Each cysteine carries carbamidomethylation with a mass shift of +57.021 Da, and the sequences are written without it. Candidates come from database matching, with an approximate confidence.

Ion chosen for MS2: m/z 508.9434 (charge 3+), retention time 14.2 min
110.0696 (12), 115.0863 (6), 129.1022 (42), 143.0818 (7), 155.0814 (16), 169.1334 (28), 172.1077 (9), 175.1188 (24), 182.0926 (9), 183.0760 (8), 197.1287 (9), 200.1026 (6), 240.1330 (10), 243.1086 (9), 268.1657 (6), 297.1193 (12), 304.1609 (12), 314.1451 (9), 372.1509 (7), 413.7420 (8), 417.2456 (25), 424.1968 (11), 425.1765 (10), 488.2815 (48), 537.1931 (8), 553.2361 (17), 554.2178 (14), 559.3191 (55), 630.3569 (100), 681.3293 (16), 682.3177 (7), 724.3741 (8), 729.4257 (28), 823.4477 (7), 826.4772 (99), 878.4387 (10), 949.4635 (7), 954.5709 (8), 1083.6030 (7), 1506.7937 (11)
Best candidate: QANQEKPVAAAIER (prob. 0.99)
PTMs: none
Molecular formula: C64H109N21O22
Theoretical neutral mass: 1523.8056 Da
Precursor error: +1.8 ppm
Explained intensity: 84%
Cleavages seen: 11 of 13
Protein match: WW domain-containing protein (SMACR_12886, A0A8S8ZYV8)
Location: 2403-2416
Observed mass: 1523.808 Da
Stretches of unproven order: Q1-A2, Q4-E5
Matched peaks:
175.1188  y1
304.1609  y2
417.2456  y3
488.2815  y4
559.3191  y5
630.3569  y6
729.4257  y7
826.4772  y8
413.7420  y8^2
954.5709  y9
200.1026  b2
314.1451  b3
182.0926  b2-H2O
183.0760  b2-NH3
297.1193  b3-NH3
424.1968  b4-H2O
425.1765  b4-NH3
553.2361  b5-H2O
554.2178  b5-NH3
681.3293  b6-H2O
682.3177  b6-NH3
878.4387  b8-NH3
949.4635  b9-NH3
172.1077  a2
115.0863  int. AA-CO
143.0818  int. AA
169.1334  int. PV-CO
197.1287  int. PV
243.1086  int. NQ
268.1657  int. PVA
372.1509  int. NQE

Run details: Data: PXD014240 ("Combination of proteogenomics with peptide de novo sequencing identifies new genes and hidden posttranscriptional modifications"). In terms of species, the sample is from Sordaria macrospora. Sample conditions: strain: R19027 (wild type); genotype: wild type; genome: PRJNA391581; material: mycelium; time: 7 days; medium: BMM liquid medium; method: trypsin digestion, pH 8. Proteins were subjected to digestion with trypsin.